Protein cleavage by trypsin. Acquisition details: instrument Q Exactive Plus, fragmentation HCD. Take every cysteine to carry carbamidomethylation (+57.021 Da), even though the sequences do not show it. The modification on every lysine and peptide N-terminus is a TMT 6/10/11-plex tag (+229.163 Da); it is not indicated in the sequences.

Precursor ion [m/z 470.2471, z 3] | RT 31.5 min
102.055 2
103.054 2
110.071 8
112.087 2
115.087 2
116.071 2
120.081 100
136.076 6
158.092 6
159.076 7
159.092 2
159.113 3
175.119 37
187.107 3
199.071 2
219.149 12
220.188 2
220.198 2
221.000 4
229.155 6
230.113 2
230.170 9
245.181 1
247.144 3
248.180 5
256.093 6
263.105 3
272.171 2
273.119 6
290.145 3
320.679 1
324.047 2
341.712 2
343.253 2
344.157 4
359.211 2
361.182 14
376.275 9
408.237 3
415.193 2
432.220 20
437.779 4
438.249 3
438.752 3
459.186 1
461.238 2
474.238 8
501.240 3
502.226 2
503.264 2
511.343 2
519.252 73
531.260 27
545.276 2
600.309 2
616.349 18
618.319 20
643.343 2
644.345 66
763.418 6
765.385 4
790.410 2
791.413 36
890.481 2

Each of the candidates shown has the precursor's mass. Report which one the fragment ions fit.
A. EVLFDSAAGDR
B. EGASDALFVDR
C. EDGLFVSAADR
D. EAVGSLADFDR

EDGLFVSAADR, labeled C. Number of matched b and y ions: 3 for A, 3 for B, 13 for C and 3 for D.

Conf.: 0.99
Ions assigned: 175.119 y1, 290.145 y2, 361.182 y3, 432.220 y4, 519.252 y5, 618.319 y6, 765.385 y7, 359.211 b1, 474.238 b2, 531.260 b3, 644.345 b4, 791.413 b5, 890.481 b6, 158.092 y1-NH3, 273.119 y2-NH3, 344.157 y3-NH3, 415.193 y4-NH3, 501.240 y5-H2O, 502.226 y5-NH3, 600.309 y6-H2O, 503.264 a3, 616.349 a4, 763.418 a5, 159.076 internal-SA, 159.113 internal-VS-CO, 187.107 internal-VS, 219.149 internal-FV-CO, 230.113 internal-SAA, 247.144 internal-FV, 102.055 Imm-E, 112.087 Imm-R-NH3, 120.081 Imm-F, 230.170 intact tag